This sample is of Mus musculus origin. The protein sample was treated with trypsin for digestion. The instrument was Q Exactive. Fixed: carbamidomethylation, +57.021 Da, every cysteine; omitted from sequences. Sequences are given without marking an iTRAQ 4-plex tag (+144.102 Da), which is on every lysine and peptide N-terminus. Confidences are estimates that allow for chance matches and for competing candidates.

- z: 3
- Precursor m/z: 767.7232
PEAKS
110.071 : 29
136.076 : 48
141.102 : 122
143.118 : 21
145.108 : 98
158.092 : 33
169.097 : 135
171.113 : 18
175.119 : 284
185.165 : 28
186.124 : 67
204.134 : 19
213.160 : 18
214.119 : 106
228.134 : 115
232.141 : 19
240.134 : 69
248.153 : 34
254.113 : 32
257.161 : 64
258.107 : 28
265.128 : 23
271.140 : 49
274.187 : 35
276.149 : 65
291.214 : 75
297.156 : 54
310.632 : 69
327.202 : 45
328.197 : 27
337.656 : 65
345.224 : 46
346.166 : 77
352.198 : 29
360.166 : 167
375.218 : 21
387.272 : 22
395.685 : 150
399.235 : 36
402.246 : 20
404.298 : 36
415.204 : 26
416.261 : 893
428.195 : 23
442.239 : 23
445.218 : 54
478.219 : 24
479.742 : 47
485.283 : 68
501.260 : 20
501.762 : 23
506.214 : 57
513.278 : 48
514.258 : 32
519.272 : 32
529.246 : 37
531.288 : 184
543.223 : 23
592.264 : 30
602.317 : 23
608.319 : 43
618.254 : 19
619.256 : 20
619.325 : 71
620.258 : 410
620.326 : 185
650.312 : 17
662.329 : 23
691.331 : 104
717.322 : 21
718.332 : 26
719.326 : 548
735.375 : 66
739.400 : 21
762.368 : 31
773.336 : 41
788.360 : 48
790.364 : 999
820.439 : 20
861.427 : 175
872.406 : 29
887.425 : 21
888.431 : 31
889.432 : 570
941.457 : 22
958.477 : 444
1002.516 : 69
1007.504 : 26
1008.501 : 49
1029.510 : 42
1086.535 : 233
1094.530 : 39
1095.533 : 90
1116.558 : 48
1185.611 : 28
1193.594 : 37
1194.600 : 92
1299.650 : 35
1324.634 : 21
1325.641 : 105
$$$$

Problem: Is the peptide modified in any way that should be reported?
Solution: Yes, it bears deamidation on N18.

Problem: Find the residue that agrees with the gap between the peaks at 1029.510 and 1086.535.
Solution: Peak-to-peak difference 57.025; matches glycine (G), residue mass 57.021.

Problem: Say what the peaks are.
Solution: 175.119 -> y1, 274.187 -> y2, 345.224 -> y3, 416.261 -> y4, 531.288 -> y5, 662.329 -> y6, 861.427 -> y9, 958.477 -> y10, 479.742 -> y10(2+), 1029.510 -> y11, 1086.535 -> y12, 1185.611 -> y13, 1299.650 -> y14, 232.141 -> b1, 506.214 -> b3, 620.258 -> b4, 719.326 -> b5, 790.364 -> b6, 889.432 -> b7, 1002.516 -> b8, 1116.558 -> b9, 158.092 -> y1-NH3, 257.161 -> y2-NH3, 328.197 -> y3-NH3, 399.235 -> y4-NH3, 514.258 -> y5-NH3, 941.457 -> y10-NH3, 773.336 -> b6-NH3, 872.406 -> b7-NH3, 478.219 -> a3, 592.264 -> a4, 691.331 -> a5, 762.368 -> a6, 141.102 -> int(AP-CO), 143.118 -> int(VA-CO), 169.097 -> int(AP), 171.113 -> int(VA), 185.165 -> int(VI-CO), 186.124 -> int(NV-CO), 213.160 -> int(VI), 214.119 -> int(NV), 228.134 -> int(IN), 240.134 -> int(APA), 258.107 -> int(N(deam)AA), 271.140 -> int(NVG), 297.156 -> int(GAPA), 327.202 -> int(VIN), 428.195 -> int(PAAGM), 543.223 -> int(PAAGMN(deam)), 145.108 -> whole tag

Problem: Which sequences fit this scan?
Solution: SNCNVAVINVGAPAAGMN(deam)AAVR, 99%

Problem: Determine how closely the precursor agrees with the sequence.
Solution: Calculated m/z: 767.7235; error: -0.4 ppm.

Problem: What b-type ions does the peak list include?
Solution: b1, b3, b4, b5, b6, b7, b8 and b9.

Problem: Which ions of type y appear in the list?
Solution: y1, y2, y3, y4, y5, y6, y9, y10, y11, y12, y13 and y14.